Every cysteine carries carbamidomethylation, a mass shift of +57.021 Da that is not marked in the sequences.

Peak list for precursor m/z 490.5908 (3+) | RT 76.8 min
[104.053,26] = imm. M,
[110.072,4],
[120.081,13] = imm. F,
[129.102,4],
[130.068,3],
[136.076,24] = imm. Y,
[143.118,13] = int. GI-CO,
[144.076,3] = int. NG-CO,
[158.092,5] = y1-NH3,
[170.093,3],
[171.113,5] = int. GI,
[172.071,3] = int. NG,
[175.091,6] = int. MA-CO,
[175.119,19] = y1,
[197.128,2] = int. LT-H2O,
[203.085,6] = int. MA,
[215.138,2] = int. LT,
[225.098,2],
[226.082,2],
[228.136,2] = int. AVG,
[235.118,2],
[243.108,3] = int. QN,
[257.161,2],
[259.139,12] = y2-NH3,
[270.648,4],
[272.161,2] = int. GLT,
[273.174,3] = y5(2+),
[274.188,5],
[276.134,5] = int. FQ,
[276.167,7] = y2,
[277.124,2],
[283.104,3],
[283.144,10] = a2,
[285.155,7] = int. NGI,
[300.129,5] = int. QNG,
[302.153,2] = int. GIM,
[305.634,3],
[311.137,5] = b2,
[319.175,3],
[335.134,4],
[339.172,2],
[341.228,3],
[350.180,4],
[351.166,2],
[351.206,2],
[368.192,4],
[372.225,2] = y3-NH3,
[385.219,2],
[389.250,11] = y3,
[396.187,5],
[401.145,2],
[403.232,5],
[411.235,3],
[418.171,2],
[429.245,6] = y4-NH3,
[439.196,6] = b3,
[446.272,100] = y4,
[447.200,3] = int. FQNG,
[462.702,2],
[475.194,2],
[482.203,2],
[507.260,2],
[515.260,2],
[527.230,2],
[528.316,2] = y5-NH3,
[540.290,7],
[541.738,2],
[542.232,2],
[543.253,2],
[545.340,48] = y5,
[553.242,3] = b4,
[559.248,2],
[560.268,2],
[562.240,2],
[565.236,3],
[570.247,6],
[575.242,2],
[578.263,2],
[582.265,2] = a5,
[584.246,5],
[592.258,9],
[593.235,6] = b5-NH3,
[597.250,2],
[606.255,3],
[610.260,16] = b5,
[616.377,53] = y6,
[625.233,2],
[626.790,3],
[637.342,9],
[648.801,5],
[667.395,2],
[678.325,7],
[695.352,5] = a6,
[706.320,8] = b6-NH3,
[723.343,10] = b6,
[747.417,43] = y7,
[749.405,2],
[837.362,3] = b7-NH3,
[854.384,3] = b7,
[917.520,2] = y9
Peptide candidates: {"YFQNGIMAVGLTR": "high, 99%"}
Modified residues: none
Formula: C66H104N18O18S
Calculated mass: 1468.7497 Da
Error: +0.6 ppm
Share of listed intensity explained: 75%
Protein match: Glucosyltransferase-SI (gtfC, P13470)
Residues: 1191-1203
Protein's organism: Streptococcus mutans
Observed mass: 1468.751 Da
Stretches of unproven order: Y1-F2

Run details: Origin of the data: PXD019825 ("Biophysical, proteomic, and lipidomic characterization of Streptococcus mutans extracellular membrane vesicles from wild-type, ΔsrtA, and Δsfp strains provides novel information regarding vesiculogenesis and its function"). The sample was obtained from Streptococcus mutans serotype C. Sample conditions: material: cytoplasmic membrane; medium: Terleckyj defined medium; genotype: srtA deletion. The peptides result from digestion with trypsin. Spectrometer: Q Exactive HF.